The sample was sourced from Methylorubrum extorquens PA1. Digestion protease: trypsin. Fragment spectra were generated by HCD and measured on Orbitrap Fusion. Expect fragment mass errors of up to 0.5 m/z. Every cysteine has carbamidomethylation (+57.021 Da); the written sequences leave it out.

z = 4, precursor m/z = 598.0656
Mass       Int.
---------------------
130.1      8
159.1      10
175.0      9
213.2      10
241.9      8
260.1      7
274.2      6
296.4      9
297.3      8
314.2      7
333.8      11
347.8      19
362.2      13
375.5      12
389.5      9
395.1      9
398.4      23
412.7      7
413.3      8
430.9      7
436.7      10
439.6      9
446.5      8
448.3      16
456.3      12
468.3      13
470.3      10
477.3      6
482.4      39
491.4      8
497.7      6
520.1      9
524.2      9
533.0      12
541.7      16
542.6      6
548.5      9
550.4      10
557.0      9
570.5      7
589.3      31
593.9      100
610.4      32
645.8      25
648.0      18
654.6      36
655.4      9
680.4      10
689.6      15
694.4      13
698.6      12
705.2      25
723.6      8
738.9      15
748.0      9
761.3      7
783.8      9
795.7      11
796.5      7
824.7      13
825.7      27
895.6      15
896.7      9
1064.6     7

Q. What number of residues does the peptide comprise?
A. The peptide is 21 residues long.

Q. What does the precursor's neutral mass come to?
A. (m/z − 1.00728) × 4 = 2388.233 Da.

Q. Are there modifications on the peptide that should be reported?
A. None to report.

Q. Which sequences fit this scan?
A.
- LRGETHTWTPDTVATLQHAVR, probability 99%

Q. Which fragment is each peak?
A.
274.2 → y2
482.4 → y4
241.9 → y4^2+
610.4 → y5
723.6 → y6
824.7 → y7
412.7 → y7^2+
895.6 → y8
548.5 → y10^2+
654.6 → y12^2+
705.2 → y13^2+
456.3 → b4
694.4 → b6
347.8 → b6^2+
491.4 → b8^2+
648.0 → b11^2+
698.6 → b12^2+
748.0 → b13^2+
783.8 → b14^2+
1064.6 → b9-H2O
689.6 → b12-H2O^2+
738.9 → b13-H2O^2+
593.9 → parent-H2O^4+
159.1 → W immonium
896.7 → y8 isotope

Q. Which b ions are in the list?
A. b4, b6, b8, b11, b12, b13 and b14.

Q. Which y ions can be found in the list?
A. y2, y4, y5, y6, y7, y8, y10, y12 and y13.

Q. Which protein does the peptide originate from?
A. Glutamate synthase [NADPH] large chain (gltB, A0AAX3WCW4), residues 841 to 861; it is shared, with other genes numbering 1.